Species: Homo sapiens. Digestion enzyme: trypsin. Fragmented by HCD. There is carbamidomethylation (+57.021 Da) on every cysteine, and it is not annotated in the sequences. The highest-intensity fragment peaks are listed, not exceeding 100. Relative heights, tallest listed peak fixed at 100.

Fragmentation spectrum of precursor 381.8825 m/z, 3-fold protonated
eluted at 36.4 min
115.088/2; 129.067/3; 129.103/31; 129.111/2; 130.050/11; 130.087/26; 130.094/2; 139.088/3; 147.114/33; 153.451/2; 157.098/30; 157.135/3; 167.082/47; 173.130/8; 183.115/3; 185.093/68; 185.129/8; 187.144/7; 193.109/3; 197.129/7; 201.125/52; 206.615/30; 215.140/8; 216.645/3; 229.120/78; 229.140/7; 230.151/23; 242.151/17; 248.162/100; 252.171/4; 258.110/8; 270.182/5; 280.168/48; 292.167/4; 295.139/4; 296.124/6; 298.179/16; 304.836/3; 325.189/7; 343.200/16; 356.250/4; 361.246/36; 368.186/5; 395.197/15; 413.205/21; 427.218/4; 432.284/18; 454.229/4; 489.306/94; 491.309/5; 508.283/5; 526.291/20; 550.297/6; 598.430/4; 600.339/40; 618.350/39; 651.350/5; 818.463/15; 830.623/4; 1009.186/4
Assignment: VEPSLEGALTK, very strong, 99%
Modified residues: none
Elemental formula: C50H86N12O18
Mass error: +6.4 ppm
Explained intensity: 82%
Bond coverage: 9 of 10
Protein match: Ermin (ERMN, Q8TAM6)
Organism: Homo sapiens
Order not fixed by the main ion series: V1-E2
Ions assigned: y2 (248.162); y5 (489.306); b2 (229.120); int. PS (185.093); a2 (201.125); int. PS-H2O (167.082); y6-H2O (600.339); y6 (618.350); y3 (361.246); y1 (147.114); y1-H2O (129.103); int. PS-CO (157.098); y1-NH3 (130.087); y2-H2O (230.151); b4 (413.205); b5 (526.291); y4 (432.284); int. GAL (242.151); a3 (298.179); int. GALT (343.200); b4-H2O (395.197); y8 (818.463); int. AL (185.129); int. LT (215.140); int. EGA (258.110); int. LT-H2O (197.129); int. LT-CO (187.144); b5-H2O (508.283); int. EPSL (427.218); int. AL-CO (157.135); y4^2+ (216.645); int. GA (129.067)